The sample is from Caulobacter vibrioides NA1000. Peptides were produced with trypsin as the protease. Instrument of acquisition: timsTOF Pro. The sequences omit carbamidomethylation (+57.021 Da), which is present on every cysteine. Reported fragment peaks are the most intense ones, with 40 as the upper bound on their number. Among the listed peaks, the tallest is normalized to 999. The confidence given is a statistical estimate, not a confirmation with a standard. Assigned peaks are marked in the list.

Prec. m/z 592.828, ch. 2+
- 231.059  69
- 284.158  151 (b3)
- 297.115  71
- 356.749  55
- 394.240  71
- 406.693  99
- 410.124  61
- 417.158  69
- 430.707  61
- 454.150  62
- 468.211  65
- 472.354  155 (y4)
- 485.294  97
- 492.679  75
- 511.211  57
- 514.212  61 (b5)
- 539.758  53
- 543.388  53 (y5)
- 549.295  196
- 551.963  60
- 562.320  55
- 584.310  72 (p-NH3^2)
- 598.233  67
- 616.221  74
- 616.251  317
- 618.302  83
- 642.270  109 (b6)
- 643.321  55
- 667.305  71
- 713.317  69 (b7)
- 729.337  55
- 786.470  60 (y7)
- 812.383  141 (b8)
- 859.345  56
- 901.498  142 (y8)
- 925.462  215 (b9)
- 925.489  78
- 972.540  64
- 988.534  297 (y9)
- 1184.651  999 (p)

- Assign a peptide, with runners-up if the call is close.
  PVSDDQAVILK
ID confidence: 99%
Other candidates: n/a

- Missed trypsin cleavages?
  Count: 0.